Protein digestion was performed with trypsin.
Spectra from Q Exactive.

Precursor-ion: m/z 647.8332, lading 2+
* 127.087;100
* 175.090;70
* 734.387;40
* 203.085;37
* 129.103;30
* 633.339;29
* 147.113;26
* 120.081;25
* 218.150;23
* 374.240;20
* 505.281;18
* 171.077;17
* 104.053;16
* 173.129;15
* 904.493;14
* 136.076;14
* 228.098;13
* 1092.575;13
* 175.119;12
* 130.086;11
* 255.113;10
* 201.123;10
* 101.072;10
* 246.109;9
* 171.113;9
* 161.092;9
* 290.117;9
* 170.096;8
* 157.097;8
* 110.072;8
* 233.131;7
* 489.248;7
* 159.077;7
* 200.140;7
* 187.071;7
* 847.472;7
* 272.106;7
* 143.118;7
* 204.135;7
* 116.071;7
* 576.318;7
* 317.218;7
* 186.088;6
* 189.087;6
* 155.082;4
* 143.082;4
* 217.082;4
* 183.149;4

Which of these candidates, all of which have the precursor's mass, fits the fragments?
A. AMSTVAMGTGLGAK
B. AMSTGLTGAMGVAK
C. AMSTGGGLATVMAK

Choice B (AMSTGLTGAMGVAK). The b and y ions that match come to 7 for A, 13 for B and 7 for C.

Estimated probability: 99%
Annotated peaks: a2 175.09, y8 734.39, b2 203.09, y1-H2O 129.10, y7 633.34, y1 147.11, y2 218.15, y4 374.24, y5 505.28, ST-H2O internal 171.08, immonium M 104.05, y10 904.49, STG-H2O internal 228.10, y12 1092.58, y1-NH3 130.09, y2-NH3 201.12, STG internal 246.11, GL internal 171.11, ST-CO internal 161.09, b3 290.12, GV internal 157.10, TG internal 159.08, y2-H2O 200.14, y9 847.47, b3-H2O 272.11, GL-CO internal 143.12, y6 576.32, y3 317.22, ST internal 189.09